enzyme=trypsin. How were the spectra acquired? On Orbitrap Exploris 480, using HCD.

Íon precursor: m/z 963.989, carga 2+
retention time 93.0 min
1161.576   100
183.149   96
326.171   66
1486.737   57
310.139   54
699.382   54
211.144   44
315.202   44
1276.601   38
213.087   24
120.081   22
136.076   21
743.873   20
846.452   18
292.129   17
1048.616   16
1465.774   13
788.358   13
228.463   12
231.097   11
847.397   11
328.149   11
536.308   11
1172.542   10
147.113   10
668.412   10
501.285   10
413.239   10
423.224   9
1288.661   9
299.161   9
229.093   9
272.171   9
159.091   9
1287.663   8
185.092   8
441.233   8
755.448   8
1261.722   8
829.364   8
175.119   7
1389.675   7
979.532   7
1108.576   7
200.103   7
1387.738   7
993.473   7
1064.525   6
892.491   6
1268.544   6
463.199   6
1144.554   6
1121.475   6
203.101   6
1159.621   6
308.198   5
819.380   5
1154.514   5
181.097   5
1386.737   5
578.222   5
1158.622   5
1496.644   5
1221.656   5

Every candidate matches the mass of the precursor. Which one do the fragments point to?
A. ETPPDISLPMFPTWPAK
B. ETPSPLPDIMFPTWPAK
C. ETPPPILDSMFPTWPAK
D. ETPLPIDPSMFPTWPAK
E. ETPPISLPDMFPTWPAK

Choice D, ETPLPIDPSMFPTWPAK. Matching the b and y ions to the spectrum gives 8 for A, 7 for B, 8 for C, 14 for D and 8 for E.

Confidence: 99%
Peak labels: imm F at 120.081; y(1) at 147.113; imm W at 159.091; PL-28 internal at 183.149; PS internal at 185.092; a(2) at 203.101; PL internal at 211.144; b(2)-18 at 213.087; b(2) at 231.097; PLP internal at 308.198; b(3)-18 at 310.139; y(3) at 315.202; PID internal at 326.171; b(3) at 328.149; a(4) at 413.239; b(4)-18 at 423.224; b(4) at 441.233; PSMF internal at 463.199; y(4) at 501.285; PLPID internal at 536.308; y(6) at 699.382; y(13)(2+) at 743.873; y(7) at 846.452; y(9) at 1064.525; y(10)-17 at 1144.554; y(10) at 1161.576; y(11) at 1276.601; y(12) at 1389.675; y(13) at 1486.737